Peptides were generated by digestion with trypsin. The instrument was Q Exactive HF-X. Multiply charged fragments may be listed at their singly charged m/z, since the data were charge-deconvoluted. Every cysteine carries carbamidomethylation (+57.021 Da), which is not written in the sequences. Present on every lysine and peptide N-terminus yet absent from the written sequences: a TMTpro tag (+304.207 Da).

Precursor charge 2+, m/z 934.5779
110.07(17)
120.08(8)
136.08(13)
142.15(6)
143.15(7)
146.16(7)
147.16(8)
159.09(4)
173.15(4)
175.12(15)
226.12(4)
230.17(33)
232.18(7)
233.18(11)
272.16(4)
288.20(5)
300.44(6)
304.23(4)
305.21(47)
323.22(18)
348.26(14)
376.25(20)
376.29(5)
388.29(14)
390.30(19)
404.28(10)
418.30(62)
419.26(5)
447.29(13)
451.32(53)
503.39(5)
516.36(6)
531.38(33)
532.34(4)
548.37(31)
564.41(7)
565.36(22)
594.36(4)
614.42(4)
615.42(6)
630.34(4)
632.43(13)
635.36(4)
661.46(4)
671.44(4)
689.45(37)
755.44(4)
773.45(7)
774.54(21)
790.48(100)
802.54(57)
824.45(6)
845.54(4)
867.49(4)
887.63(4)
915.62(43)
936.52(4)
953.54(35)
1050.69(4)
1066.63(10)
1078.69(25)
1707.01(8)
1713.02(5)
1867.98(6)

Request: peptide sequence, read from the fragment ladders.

Taking the precursor at m/z 934.5779 with its charge of 2+, we get a neutral mass of 1867.141 Da.

For the y series, read from the C-terminus and start from water plus a proton (19.018):
y1 451.32: +432.30 = K(+304.21)
y2 565.36: +114.04 = N
y4 790.48: +225.12 = a gap consistent with P + Q
y5 953.54: +163.06 = Y
y6 1066.63: +113.09 = L/I
Spacing between the final y ion and MH+: 801.52 = an unread stretch

Series: b; read from: N-terminus; start: a proton (1.007):
b1 418.30: +417.29 = L/I with the terminal +304.21
b2 531.38: +113.08 = L/I
b3 632.43: +101.05 = T
b4 689.45: +57.02 = G
b5 802.54: +113.09 = L/I
b6 915.62: +113.08 = L/I
b7 1078.69: +163.07 = Y

That gives LLTGLLY[225.12]NK; these steps do not settle the rest. Read L as L or I.

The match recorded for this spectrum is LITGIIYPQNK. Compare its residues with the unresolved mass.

225.12: PQ, 225.111 by calculation
Peptide mass: 1867.143 Da (calculated).

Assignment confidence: 0.99
Fragment annotation: 136.08 [imm Y] | 226.12 [internal PQ] | 272.16 [internal ITG] | 305.21 [intact tag] | 390.30 [a1] | 418.30 [b1] | 451.32 [y1] | 503.39 [a2] | 531.38 [b2] | 565.36 [y2] | 614.42 [b3-H2O] | 632.43 [b3] | 661.46 [a4] | 671.44 [b4-H2O] | 689.45 [b4] | 773.45 [y4-NH3] | 774.54 [a5] | 790.48 [y4] | 802.54 [b5] | 887.63 [a6] | 915.62 [b6] | 936.52 [y5-NH3] | 953.54 [y5] | 1050.69 [a7] | 1066.63 [y6] | 1078.69 [b7]